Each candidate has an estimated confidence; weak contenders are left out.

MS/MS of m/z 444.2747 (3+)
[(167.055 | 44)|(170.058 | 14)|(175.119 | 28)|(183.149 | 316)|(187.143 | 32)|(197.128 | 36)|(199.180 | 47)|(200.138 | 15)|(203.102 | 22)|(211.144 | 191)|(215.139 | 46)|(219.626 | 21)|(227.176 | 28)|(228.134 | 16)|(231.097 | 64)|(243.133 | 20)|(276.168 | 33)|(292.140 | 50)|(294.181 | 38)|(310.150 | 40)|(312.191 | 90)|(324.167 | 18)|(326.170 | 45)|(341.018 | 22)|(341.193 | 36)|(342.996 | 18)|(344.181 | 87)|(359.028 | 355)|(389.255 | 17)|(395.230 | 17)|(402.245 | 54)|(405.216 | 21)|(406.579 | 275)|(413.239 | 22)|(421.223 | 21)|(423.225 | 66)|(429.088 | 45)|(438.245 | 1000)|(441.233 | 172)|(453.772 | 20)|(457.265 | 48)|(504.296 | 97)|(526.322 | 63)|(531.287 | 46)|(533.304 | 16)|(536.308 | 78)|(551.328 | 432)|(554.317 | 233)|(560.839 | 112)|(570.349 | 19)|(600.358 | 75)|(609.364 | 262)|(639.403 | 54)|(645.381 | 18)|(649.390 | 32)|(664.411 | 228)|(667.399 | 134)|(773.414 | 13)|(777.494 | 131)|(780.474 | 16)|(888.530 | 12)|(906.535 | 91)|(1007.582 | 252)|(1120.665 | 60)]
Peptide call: IPLTELLLPH[Carbamidomethyl]K [likely, 75%]; or other [long shot, 25%]
Explained peaks:
183.149 → a2
187.143 → int(LT-CO)
197.128 → int(LT-H2O)
199.180 → int(LL-CO)
203.102 → int(TE-CO)
211.144 → b2
215.139 → int(LT)
219.626 → y3(2+)
227.176 → int(LL)
231.097 → int(TE)
243.133 → int(EL)
276.168 → y4(2+)
292.140 → int(PH[Carbamidomethyl])
294.181 → int(PLT-H2O)
312.191 → int(PLT)
324.167 → y2-NH3
326.170 → int(LTE-H2O)
341.193 → y2
344.181 → int(LTE)
389.255 → y6(2+)
406.579 → y10(3+)
421.223 → y3-NH3
438.245 → y3
441.233 → int(PLTE)
453.772 → y7(2+)
457.265 → int(LTEL)
504.296 → y8(2+)
526.322 → a5
536.308 → b5-H2O
551.328 → y4
554.317 → b5
560.839 → y9(2+)
600.358 → y10-H2O(2+)
609.364 → y10(2+)
639.403 → a6
649.390 → b6-H2O
664.411 → y5
667.399 → b6
777.494 → y6
888.530 → y7-H2O
906.535 → y7
1007.582 → y8
1120.665 → y9

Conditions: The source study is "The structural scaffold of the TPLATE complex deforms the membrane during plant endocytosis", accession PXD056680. Taxon: Arabidopsis thaliana. Digestion enzyme: trypsin.